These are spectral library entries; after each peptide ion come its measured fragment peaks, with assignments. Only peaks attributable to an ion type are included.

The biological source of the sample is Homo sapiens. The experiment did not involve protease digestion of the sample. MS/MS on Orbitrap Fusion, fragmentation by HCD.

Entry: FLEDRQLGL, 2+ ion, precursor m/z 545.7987
84.0447=0.033 imm(E-18)
86.0968=0.612 imm(L/I)
112.0875=0.028 imm(R-17)
120.0814=1.000 imm(F)
132.1026=0.121 y1
171.1138=0.034 y2-18
189.1246=0.176 y2
233.1665=0.409 a2
261.1617=0.166 b2
383.1703=0.039 int EDR-18
401.1808=0.054 int EDR
586.3726=0.054 y5
643.3283=0.046 b5-18
701.3996=0.098 y6
789.3976=0.044 b6
830.4431=0.272 y7
902.4803=0.027 b7
943.5289=0.028 y8
Confidence: 99%

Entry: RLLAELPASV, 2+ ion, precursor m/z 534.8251
84.0448=0.048 imm(E-18)
86.0968=0.917 imm(L/I)
102.0556=0.051 imm(E)
118.0869=0.143 y1
141.1031=0.092 int PA-28
157.1346=0.215 int LA-28
169.0983=0.156 int PA
185.1297=0.089 int LA
187.1091=0.065 y2-18
205.1199=0.335 y2
238.1206=0.053 int PAS-18
256.1312=0.098 int PAS
355.2004=0.058 y4-18
373.2113=0.383 y4
397.2542=0.066 b7^2
432.7729=0.051 b8^2
454.3177=0.052 b4
476.2891=0.212 b9^2
486.2957=0.053 y5
525.8256=0.114 precursor-18^2
555.3667=0.138 a5
566.3340=0.052 b5-17
583.3618=0.577 b5
668.4514=0.189 a6
696.4462=1.000 b6
836.5419=0.146 a8
864.5369=0.446 b8
933.5606=0.068 b9-18
951.5709=0.143 b9
Confidence: 99%

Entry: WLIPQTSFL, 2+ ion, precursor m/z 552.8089
84.0445=0.090 imm(Q-17)
86.0965=1.000 imm(L/I)
101.0711=0.041 imm(Q)
120.0809=0.990 imm(F)
132.1021=0.382 y1
159.0919=0.102 imm(W)
199.1809=0.061 int LI-28
207.1133=0.077 int SF-28
226.1192=0.199 int PQ
227.1758=0.040 int LI
235.1083=0.047 int SF
261.1599=0.035 y2-18
272.1764=0.249 a2
279.1710=0.223 y2
300.1714=0.361 b2
309.1564=0.089 int PQT-18
327.1674=0.087 int PQT
348.1923=0.140 y3-18
366.2031=0.039 y3
413.2556=0.252 b3
414.1994=0.038 int PQTS
467.2500=0.048 y4
544.2925=0.098 precursor-17^2
638.3652=0.056 b5
692.3616=0.501 y6
739.4145=0.071 b6
808.4352=0.109 b7-18
826.4468=0.142 b7
900.5255=0.055 y8-18
973.5139=0.252 b8
Confidence: 99%

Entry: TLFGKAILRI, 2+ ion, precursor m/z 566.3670
84.0809=0.736 imm(K-17)
86.0965=1.000 imm(L/I)
120.0810=0.515 imm(F)
132.1020=0.091 y1
157.1339=0.079 int AI-28
185.1290=0.087 int AI
186.1243=0.140 int GK
187.1446=0.946 a2
200.1398=0.106 int KA
215.1395=0.272 b2
271.1776=0.092 y2-17
288.2041=0.072 y2
385.7670=0.081 y7^2
401.2881=0.087 y3
404.2300=0.093 int FGKA
459.3010=0.437 y8^2
514.3719=0.138 y4
585.4088=0.497 y5
770.5245=0.539 y7
917.5932=0.612 y8
Confidence: 99%

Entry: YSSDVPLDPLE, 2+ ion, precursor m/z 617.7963
86.0962=0.103 imm(L/I)
102.0548=0.017 imm(E)
130.0497=0.023 y1-18
136.0755=0.161 imm(Y)
148.0603=0.107 y1
183.1491=0.159 int PL-28
185.0919=0.018 int DP-28
203.0666=0.012 int SD
211.1441=0.105 int PL
213.0868=0.024 int DP
223.1078=0.066 a2
233.0920=0.023 b2-18
251.1028=0.090 b2
261.1446=0.052 y2
272.0876=0.032 int SSD-18
290.0987=0.076 int SSD
302.1351=0.014 int SDV
320.1242=0.025 b3-18
326.1712=0.229 int PLD
340.1866=0.019 y3-18
358.1975=0.249 y3
389.1670=0.080 int SSDV
423.2245=0.025 int PLDP
435.1520=0.044 b4-18
453.1621=0.109 b4
473.2245=0.086 y4
524.2359=0.155 a5
534.2201=0.107 b5-18
536.3082=0.028 int PLDPL
552.2309=0.515 b5
665.3547=0.014 y6-18
683.3613=1.000 y6
762.3680=0.026 b7
859.3855=0.022 b8-18
877.3929=0.129 b8
974.4449=0.017 b9
1087.5297=0.059 b10
Confidence: 99%